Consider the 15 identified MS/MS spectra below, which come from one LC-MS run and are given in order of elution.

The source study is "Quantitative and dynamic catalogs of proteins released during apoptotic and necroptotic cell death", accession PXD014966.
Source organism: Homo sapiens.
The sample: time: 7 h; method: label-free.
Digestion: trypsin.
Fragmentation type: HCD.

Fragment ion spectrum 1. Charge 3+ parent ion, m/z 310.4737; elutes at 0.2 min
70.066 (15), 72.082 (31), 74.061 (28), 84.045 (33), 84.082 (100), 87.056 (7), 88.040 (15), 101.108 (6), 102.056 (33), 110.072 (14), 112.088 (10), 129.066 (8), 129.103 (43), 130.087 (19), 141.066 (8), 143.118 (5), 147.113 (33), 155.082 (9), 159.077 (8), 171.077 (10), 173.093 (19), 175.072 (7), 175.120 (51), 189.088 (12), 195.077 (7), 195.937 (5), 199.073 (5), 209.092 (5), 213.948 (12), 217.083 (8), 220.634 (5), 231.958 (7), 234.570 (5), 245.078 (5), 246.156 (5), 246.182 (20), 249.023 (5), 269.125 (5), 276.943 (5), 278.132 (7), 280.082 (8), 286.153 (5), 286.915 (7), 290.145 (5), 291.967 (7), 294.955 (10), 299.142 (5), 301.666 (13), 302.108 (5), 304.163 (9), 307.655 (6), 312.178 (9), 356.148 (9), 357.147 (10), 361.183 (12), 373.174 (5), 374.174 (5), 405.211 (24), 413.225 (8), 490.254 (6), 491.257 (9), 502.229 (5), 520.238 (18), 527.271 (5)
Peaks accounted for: y_1 = 175.120, y_2 = 312.178, y_3 = 413.225, y_4 = 527.271, y_5++ = 307.655, y_5-NH3++ = 299.142, a_2 = 173.093, imm(T) = 74.061, imm(E-H2O) = 84.045, imm(N) = 87.056, imm(D) = 88.040, imm(E) = 102.056, imm(H) = 110.072, imm(R-NH3) = 112.088
Assignment: AEDSNTHR
Chance of being right: 90%
Elemental formula: C35H56N14O16
Error: -0.6 ppm
Species: Homo sapiens

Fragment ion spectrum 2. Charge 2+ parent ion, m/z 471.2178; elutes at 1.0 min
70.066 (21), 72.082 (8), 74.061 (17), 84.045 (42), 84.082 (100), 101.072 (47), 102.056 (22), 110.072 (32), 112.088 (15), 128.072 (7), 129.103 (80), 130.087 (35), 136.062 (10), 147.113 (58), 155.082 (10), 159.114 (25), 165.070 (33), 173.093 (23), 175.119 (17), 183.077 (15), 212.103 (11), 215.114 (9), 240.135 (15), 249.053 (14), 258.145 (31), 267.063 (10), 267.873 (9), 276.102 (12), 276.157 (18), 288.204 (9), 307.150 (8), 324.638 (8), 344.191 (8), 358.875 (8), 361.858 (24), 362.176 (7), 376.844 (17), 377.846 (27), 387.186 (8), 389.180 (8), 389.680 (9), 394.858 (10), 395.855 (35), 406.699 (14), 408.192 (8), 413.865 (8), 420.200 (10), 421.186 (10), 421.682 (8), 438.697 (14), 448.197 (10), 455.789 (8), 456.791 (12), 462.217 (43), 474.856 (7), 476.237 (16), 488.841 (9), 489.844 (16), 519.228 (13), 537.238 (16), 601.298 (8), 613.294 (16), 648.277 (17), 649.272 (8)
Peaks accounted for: y_1 = 147.113, y_2 = 276.157, y_4 = 476.237, y_5 = 613.294, y_5++ = 307.150, y_7++ = 406.699, b_5 = 537.238, y_1-H2O = 129.103, y_1-NH3 = 130.087, y_2-H2O = 258.145, y_3-H2O = 387.186, y_6-H2O++ = 362.176, b_2-H2O = 183.077, b_4-H2O = 448.197, b_5-H2O = 519.228, b_6-H2O = 648.277, b_6-H2O++ = 324.638, a_1 = 102.056, a_2 = 173.093, prec-H2O++ = 462.217, imm(E-H2O) = 84.045, imm(K-NH3) = 84.082, imm(Q) = 101.072, imm(H) = 110.072
Assignment: EAQHAEEK
Chance of being right: 99%
Elemental formula: C38H60N12O16
Error: -4.2 ppm
Species: Homo sapiens

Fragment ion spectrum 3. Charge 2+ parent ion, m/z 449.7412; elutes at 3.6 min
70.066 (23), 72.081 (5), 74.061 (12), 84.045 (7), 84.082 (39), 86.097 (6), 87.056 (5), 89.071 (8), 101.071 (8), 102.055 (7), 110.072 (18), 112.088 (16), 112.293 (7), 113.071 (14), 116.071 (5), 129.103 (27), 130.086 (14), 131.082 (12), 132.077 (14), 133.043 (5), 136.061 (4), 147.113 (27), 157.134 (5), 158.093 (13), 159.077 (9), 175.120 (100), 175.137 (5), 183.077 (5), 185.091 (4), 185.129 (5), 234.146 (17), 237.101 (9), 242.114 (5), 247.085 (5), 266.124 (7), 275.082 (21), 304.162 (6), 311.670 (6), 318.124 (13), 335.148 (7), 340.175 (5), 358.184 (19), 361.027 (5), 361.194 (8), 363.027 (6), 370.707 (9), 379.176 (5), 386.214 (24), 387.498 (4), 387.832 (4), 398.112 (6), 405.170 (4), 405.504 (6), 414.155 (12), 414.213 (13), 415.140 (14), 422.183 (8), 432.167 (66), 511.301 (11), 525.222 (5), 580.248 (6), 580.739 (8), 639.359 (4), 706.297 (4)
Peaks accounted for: y_1 = 147.113, y_4 = 511.301, y_5 = 639.359, y_6++ = 370.707, b_2 = 159.077, y_1-H2O = 129.103, y_1-NH3 = 130.086, y_5-NH3++ = 311.670, b_3-H2O = 242.114, a_2 = 131.082, imm(V) = 72.081, imm(T) = 74.061, imm(Q-NH3) = 84.045, imm(K-NH3) = 84.082, imm(Q) = 101.071, imm(H) = 110.072
Assignment: ASTQHQVK
Chance of being right: 99%
Elemental formula: C37H63N13O13
Error: +1.1 ppm
Species: Homo sapiens

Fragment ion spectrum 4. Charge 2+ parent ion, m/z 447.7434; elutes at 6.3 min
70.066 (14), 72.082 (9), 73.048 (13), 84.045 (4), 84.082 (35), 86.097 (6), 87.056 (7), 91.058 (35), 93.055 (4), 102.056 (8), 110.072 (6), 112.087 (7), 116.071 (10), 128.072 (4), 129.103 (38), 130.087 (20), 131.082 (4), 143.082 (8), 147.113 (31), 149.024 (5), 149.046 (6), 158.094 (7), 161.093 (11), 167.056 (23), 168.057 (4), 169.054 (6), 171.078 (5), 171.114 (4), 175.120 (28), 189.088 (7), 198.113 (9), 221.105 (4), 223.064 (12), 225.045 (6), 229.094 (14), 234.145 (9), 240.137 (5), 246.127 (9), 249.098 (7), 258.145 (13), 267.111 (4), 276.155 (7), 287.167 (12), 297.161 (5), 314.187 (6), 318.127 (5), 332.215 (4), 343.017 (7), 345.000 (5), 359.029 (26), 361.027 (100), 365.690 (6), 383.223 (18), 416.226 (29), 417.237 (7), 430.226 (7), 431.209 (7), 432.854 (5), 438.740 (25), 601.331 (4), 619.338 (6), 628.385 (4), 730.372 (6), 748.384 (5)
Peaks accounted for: y_1 = 147.113, y_2 = 276.155, y_5 = 628.385, y_6++ = 383.223, b_2 = 267.111, b_5 = 619.338, b_6 = 748.384, y_1-H2O = 129.103, y_1-NH3 = 130.087, y_2-H2O = 258.145, b_2-H2O = 249.098, b_5-H2O = 601.331, b_6-H2O = 730.372, b_6-H2O++ = 365.690, a_1 = 102.056, prec-H2O++ = 438.740, imm(P) = 70.066, imm(V) = 72.082, imm(E-H2O) = 84.045, imm(K-NH3) = 84.082, imm(H) = 110.072, imm(R-NH3) = 112.087
Assignment: EHRPVEK
Chance of being right: 95%
Elemental formula: C38H63N13O12
Error: +0.4 ppm
Species: Homo sapiens

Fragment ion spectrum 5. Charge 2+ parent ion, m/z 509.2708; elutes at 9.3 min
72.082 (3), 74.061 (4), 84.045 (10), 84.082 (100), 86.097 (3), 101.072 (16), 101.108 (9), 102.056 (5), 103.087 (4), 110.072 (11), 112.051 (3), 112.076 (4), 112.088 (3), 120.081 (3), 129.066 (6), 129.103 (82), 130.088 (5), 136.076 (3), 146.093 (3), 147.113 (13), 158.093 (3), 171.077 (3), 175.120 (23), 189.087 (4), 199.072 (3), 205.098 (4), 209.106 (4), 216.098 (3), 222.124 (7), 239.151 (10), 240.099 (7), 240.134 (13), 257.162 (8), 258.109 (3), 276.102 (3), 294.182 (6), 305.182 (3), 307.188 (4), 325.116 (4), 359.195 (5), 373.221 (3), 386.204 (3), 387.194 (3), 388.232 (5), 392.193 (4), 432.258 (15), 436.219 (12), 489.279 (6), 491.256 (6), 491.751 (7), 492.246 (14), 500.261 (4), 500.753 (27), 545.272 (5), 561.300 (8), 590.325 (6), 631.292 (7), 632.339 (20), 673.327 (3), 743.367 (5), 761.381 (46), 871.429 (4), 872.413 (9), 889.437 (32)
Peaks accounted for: y_1 = 175.120, y_4 = 432.258, y_5 = 561.300, y_6 = 632.339, y_7 = 761.381, y_8 = 889.437, b_2 = 257.162, b_3 = 386.204, y_1-NH3 = 158.093, y_7-H2O = 743.367, y_8-H2O = 871.429, y_8-NH3 = 872.413, y_8-H2O++ = 436.219, b_2-H2O = 239.151, b_2-NH3 = 240.134, a_1 = 101.108, prec-H2O++ = 500.261, imm(V) = 72.082, imm(E-H2O) = 84.045, imm(K-NH3) = 84.082, imm(Q) = 101.072, imm(E) = 102.056, imm(R-NH3) = 112.088
Assignment: KQEAESAVR
Chance of being right: 99%
Elemental formula: C41H72N14O16
Error: +1.9 ppm
Species: Homo sapiens

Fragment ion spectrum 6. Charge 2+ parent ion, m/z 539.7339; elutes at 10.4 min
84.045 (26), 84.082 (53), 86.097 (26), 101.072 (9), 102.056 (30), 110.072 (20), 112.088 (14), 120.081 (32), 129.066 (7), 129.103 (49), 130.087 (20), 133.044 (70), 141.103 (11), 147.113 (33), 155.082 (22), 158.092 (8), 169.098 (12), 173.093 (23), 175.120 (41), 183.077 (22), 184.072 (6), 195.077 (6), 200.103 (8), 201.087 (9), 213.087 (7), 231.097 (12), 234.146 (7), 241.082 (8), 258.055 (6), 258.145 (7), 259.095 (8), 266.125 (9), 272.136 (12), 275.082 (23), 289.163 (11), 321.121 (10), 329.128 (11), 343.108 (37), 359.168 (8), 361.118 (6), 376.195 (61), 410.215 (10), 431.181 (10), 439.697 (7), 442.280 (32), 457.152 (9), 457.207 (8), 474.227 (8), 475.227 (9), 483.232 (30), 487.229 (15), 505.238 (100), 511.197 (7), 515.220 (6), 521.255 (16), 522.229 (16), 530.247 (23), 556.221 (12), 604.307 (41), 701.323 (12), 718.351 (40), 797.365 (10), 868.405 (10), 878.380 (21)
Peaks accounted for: y_1 = 175.120, y_2 = 289.163, y_3 = 376.195, y_4 = 505.238, y_5 = 604.307, y_6 = 718.351, y_7 = 878.380, y_7++ = 439.697, b_2 = 201.087, b_3 = 361.118, y_1-NH3 = 158.092, y_2-NH3 = 272.136, y_3-NH3 = 359.168, y_4-H2O = 487.229, y_6-NH3 = 701.323, y_7-NH3++ = 431.181, b_2-H2O = 183.077, b_3-H2O = 343.108, b_4-H2O = 457.152, b_5-H2O = 556.221, a_1 = 102.056, a_2 = 173.093, internal C[Carbamidomethyl]N = 275.082, imm(E-H2O) = 84.045, imm(R-NH3) = 112.088, imm(C(cam)) = 133.044
Assignment: EAC[Carbamidomethyl]NVESNR
Chance of being right: 99%
Elemental formula: C40H67N15O18S
Error: +2.2 ppm
Species: Homo sapiens

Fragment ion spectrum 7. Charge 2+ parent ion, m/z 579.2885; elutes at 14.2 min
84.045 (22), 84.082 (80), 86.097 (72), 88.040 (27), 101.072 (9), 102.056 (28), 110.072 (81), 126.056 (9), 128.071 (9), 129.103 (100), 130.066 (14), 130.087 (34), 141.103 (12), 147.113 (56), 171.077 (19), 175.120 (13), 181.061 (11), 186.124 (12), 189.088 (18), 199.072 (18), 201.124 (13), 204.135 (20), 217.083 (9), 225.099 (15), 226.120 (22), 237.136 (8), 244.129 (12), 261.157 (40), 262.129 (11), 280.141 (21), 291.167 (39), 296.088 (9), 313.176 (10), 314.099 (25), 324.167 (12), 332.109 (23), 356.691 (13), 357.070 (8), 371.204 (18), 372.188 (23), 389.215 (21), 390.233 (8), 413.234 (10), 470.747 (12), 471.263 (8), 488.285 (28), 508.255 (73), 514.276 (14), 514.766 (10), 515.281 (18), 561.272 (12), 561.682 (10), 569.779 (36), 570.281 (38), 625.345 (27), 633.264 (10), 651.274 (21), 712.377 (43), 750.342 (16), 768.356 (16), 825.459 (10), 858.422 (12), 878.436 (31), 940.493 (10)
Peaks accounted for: y_1 = 147.113, y_2 = 204.135, y_3 = 291.167, y_4 = 390.233, y_9 = 878.436, y_10++ = 508.255, b_3 = 280.141, b_8 = 768.356, y_1-H2O = 129.103, y_1-NH3 = 130.087, y_2-H2O = 186.124, b_3-H2O = 262.129, b_8-H2O = 750.342, prec-H2O++ = 570.281, internal VSG-H2O = 226.120, internal VSG = 244.129, imm(K-NH3) = 84.082, imm(H) = 110.072
Assignment: AAHGC[Carbamidomethyl]VTAVSGK
Chance of being right: 95%
Elemental formula: C47H80N16O16S
Error: -3.0 ppm
Species: Homo sapiens
Another precursor seems to contribute: ESDLSHVQNK, charge 2, m/z 578.78; its peaks: b_2 = 217.083, y_2 = 261.157, b_3 = 332.109, y_3 = 389.215, y_4 = 488.285, y_5 = 625.345, y_6 = 712.377, y_7 = 825.459, y_8 = 940.493

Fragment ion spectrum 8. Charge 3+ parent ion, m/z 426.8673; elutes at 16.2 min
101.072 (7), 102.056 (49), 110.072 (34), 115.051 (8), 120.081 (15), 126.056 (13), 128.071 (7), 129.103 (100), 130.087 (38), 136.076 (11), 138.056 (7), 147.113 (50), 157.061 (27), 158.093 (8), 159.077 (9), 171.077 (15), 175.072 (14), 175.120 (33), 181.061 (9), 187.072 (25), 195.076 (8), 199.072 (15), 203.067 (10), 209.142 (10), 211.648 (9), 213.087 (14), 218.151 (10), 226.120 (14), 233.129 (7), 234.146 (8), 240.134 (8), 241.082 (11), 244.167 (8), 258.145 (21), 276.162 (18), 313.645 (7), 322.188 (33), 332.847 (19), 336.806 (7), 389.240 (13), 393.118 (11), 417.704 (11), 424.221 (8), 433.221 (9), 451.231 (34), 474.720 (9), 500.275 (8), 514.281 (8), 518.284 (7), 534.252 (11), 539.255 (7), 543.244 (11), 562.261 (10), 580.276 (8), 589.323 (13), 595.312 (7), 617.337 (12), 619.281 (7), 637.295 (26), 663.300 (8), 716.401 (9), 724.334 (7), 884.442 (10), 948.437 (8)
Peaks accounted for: y_1 = 147.113, y_3 = 389.240, y_4 = 518.284, y_5 = 589.323, y_8 = 948.437, y_8++ = 474.720, b_2 = 203.067, b_5 = 543.244, y_1-H2O = 129.103, y_1-NH3 = 130.087, y_2-H2O = 258.145, y_4-H2O = 500.275, y_8-CH4SO = 884.442, a_2 = 175.072, imm(E) = 102.056
Assignment: SDKPDM[Oxidation]AEIEK
Chance of being right: 99%
Elemental formula: C52H87N13O22S
Error: -0.7 ppm
Species: Homo sapiens

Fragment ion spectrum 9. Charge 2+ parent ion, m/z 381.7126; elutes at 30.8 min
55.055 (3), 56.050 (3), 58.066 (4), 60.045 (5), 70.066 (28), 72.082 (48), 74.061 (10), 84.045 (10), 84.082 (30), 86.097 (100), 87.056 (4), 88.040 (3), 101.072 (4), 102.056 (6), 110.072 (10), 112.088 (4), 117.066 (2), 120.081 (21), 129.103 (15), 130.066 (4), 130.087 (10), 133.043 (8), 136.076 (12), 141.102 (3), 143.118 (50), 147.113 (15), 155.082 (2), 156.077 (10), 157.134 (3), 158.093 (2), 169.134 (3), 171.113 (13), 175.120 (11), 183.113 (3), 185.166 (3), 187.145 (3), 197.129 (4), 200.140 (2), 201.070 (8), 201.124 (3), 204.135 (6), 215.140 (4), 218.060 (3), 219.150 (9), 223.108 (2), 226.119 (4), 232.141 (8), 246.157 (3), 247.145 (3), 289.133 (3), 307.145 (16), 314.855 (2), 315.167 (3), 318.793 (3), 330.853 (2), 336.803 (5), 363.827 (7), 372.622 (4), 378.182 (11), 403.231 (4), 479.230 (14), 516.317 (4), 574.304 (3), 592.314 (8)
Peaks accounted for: y_1 = 147.113, y_2 = 307.145, y_3 = 378.182, y_4 = 479.230, y_5 = 592.314, b_2 = 171.113, y_1-H2O = 129.103, y_1-NH3 = 130.087, y_2-H2O = 289.133, y_5-H2O = 574.304, a_2 = 143.118, imm(T) = 74.061, imm(K-NH3) = 84.082, imm(L/I) = 86.097, imm(C(cam)) = 133.043
Assignment: GLLTAC[Carbamidomethyl]K
Chance of being right: 98%
Elemental formula: C32H59N9O10S
Error: +0.1 ppm
Species: Homo sapiens

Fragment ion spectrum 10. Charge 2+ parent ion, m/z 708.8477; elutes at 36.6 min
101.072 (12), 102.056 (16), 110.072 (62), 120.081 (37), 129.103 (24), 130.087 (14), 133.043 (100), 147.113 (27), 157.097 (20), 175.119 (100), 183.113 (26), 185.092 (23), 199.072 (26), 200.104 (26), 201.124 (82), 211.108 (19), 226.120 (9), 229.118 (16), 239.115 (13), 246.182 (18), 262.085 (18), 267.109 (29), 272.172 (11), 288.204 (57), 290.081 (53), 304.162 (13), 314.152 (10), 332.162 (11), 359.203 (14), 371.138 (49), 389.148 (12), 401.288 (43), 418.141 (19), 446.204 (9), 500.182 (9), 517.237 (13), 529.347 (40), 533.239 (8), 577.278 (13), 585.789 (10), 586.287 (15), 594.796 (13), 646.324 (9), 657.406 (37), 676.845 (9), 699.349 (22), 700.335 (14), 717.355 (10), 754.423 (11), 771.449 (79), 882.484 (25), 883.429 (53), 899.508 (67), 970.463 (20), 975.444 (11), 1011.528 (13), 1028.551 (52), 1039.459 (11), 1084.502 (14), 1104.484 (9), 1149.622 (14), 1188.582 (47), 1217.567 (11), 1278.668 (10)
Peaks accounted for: y_1 = 175.119, y_2 = 288.204, y_3 = 401.288, y_4 = 529.347, y_5 = 657.406, y_6 = 771.449, y_7 = 899.508, y_8 = 1028.551, y_9 = 1188.582, y_9++ = 594.796, b_2 = 229.118, b_3 = 389.148, y_6-NH3 = 754.423, y_7-NH3 = 882.484, y_8-NH3 = 1011.528, y_9-H2O++ = 585.789, y_9-NH3++ = 586.287, b_2-H2O = 211.108, b_3-H2O = 371.138, b_4-H2O = 500.182, a_1 = 102.056, a_2 = 201.124, prec-NH3++ = 700.335, internal C[Carbamidomethyl]E-CO = 262.085, internal C[Carbamidomethyl]E = 290.081, internal C[Carbamidomethyl]EQ = 418.141, imm(Q) = 101.072, imm(C(cam)) = 133.043
Assignment: EVC[Carbamidomethyl]EQNQQLLR
Chance of being right: 99%
Elemental formula: C57H97N19O21S
Error: -1.3 ppm
Species: Homo sapiens

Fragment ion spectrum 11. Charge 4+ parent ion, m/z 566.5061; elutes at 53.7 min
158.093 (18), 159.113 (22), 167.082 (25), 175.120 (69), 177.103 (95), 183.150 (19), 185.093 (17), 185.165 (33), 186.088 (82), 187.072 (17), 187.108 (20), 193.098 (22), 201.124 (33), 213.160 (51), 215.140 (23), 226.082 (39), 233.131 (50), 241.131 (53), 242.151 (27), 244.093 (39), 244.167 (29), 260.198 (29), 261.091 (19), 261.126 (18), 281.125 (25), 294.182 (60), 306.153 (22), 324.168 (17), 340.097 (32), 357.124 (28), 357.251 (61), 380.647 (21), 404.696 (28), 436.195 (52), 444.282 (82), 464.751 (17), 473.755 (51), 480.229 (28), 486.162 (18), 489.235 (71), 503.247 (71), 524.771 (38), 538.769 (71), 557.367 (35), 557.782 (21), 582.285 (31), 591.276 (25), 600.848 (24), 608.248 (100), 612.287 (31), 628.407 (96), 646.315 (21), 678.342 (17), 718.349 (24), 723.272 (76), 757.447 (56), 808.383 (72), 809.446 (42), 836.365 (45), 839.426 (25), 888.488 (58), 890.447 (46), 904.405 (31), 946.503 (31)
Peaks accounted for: y_1 = 175.120, y_3 = 436.195, y_5 = 608.248, y_6 = 723.272, y_7 = 836.365, b_11++ = 591.276, y_1-NH3 = 158.093, a_2 = 177.103
Assignment: GFPYGHLHASNVM[Oxidation]LDGDTC[Carbamidomethyl]R
Chance of being right: 90%
Elemental formula: C96H143N29O31S2
Error: +0.3 ppm
Species: Homo sapiens

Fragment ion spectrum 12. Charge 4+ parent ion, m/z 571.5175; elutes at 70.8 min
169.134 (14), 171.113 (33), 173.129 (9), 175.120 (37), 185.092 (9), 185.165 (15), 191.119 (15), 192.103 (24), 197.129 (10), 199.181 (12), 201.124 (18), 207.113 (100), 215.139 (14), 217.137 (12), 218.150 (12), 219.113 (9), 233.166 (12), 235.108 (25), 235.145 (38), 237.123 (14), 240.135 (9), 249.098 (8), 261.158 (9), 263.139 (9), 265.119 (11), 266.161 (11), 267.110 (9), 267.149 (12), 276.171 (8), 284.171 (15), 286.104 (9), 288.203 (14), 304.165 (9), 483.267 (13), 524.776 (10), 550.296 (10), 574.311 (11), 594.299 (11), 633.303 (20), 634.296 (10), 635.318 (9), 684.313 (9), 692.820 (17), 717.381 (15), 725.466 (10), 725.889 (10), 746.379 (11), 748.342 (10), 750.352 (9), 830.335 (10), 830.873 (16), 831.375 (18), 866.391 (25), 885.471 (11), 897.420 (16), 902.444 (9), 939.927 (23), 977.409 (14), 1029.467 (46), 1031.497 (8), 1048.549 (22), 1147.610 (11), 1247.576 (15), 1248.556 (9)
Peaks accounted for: y_2 = 284.171, y_4 = 483.267, y_7 = 902.444, y_8 = 1031.497, y_10 = 1247.576, y_11++ = 692.820, y_13++ = 830.873, y_14++ = 866.391, y_15++ = 939.927, b_2 = 171.113, y_2-H2O = 266.161, y_2-NH3 = 267.149, y_5-NH3 = 594.299, y_11-NH3++ = 684.313, y_12-H2O++ = 748.342, b_3-H2O = 240.135, y_13++ 13C = 831.375
Assignment: GLSFFAFEHSEEYQQAQHK
Chance of being right: 99%
Elemental formula: C104H143N27O32
Error: +0.7 ppm
Species: Homo sapiens

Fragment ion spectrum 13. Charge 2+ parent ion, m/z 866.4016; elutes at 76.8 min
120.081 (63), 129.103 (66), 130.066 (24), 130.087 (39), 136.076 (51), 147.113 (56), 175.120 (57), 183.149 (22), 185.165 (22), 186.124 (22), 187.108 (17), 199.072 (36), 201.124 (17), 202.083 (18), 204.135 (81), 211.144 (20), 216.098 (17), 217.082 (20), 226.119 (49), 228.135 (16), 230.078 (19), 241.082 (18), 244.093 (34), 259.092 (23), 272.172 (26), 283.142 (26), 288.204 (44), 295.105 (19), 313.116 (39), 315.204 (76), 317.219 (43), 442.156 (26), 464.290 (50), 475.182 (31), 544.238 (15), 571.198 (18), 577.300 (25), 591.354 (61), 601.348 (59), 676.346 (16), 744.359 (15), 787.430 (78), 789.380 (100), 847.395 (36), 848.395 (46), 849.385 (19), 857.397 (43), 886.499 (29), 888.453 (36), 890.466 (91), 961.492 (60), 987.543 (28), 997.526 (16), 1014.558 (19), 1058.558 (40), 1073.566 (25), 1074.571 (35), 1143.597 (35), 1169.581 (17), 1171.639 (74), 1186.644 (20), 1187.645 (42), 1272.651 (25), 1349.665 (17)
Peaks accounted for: y_1 = 147.113, y_2 = 204.135, y_3 = 317.219, y_4 = 464.290, y_5 = 601.348, y_6 = 787.430, y_7 = 886.499, y_8 = 1014.558, y_9 = 1143.597, y_10 = 1272.651, b_2 = 217.082, y_1-H2O = 129.103, y_1-NH3 = 130.087, y_2-H2O = 186.124, y_2-NH3 = 187.108, y_8-NH3 = 997.526, b_2-H2O = 199.072, b_3-H2O = 313.116, b_4-H2O = 442.156, b_5-H2O = 571.198, prec-H2O++ = 857.397, imm(F) = 120.081
Assignment: ESNEEEQVWHFLGK
Chance of being right: 99%
Elemental formula: C77H110N20O26
Error: -0.8 ppm
Species: Homo sapiens
Another precursor seems to contribute: VGPQYQAVVPDFDPAK, charge 2, m/z 865.94; its peaks: y_3 = 315.204, y_5 = 577.300, y_7 = 789.380, y_8 = 888.453, y_10 = 1058.558

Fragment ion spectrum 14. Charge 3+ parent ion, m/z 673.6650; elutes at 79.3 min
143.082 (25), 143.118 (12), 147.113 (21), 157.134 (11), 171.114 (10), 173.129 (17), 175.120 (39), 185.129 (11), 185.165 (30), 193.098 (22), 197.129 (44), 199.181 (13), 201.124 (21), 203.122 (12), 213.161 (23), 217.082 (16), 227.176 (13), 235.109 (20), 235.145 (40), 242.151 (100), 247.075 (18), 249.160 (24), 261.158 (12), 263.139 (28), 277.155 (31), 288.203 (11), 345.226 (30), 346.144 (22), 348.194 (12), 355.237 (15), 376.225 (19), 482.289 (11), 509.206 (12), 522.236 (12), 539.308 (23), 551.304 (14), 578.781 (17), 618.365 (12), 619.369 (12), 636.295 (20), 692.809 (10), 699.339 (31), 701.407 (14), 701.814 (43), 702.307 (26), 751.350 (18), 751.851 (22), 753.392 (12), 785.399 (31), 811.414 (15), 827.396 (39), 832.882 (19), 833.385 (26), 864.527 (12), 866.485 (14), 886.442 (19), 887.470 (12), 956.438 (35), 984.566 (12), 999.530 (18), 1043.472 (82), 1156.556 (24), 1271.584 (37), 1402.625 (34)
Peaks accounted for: y_1 = 175.120, y_2 = 288.203, y_3 = 345.226, y_4 = 482.289, y_5 = 539.308, y_6 = 699.339, y_7 = 827.396, y_8 = 956.438, y_9 = 1043.472, y_9++ = 522.236, y_10 = 1156.556, y_10++ = 578.781, y_11 = 1271.584, y_11++ = 636.295, y_12 = 1402.625, y_12++ = 701.814, y_13++ = 751.350, y_14++ = 832.882, b_2 = 143.082, b_3 = 242.151, b_4 = 355.237, y_12-H2O++ = 692.809, internal AV-CO = 143.118, internal AV = 171.114, internal LS-CO = 173.129, internal VL-CO = 185.165, internal LS = 201.124, internal VL = 213.161, internal SE = 217.082, internal YV-CO = 235.145, internal MD = 247.075, internal LY-CO = 249.160, internal YV = 263.139, internal LY = 277.155, internal VMD = 346.144, internal VLY = 376.225, internal YVMD = 509.206, y_13++ 13C = 751.851, y_14++ 13C = 833.385
Assignment: AAVLYVMDLSEQC[Carbamidomethyl]GHGLR
Chance of being right: 99%
Elemental formula: C86H139N25O27S2
Error: +0.9 ppm
Species: Homo sapiens

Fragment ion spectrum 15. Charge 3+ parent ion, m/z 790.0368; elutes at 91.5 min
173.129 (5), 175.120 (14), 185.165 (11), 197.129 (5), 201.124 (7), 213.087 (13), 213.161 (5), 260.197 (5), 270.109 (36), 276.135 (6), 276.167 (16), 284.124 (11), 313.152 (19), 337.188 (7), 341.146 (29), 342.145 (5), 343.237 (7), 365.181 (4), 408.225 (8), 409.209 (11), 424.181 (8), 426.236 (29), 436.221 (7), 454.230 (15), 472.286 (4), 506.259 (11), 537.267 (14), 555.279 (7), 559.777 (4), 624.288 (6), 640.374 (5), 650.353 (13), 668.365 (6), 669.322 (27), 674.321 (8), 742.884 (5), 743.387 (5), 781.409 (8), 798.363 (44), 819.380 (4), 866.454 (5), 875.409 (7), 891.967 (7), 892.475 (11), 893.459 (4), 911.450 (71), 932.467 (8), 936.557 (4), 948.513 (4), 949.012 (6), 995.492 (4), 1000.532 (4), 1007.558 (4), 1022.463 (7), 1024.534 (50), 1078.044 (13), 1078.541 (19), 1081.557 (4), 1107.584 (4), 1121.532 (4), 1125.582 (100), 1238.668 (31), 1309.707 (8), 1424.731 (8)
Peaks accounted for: y_5 = 674.321, y_8 = 1022.463, y_9 = 1121.532, b_7 = 819.380, b_8 = 932.467, b_9++ = 559.777, b_10++ = 624.288
Assignment: TTHLHNDLWEVFSNPEDWK
Chance of being right: 90%
Elemental formula: C108H150N28O33
Error: -1.5 ppm
Species: Homo sapiens
Another precursor seems to contribute: GPDALTLLEYTETR, charge 2, m/z 789.91; its peaks: y_1 = 175.120, b_3 = 270.109, y_2 = 276.167, b_4 = 341.146, b_5 = 454.230, y_4 = 506.259, b_6 = 555.279, b_7 = 668.365, y_5 = 669.322, y_6 = 798.363, y_7 = 911.450, y_8 = 1024.534, y_9 = 1125.582, y_10 = 1238.668, y_11 = 1309.707, y_12 = 1424.731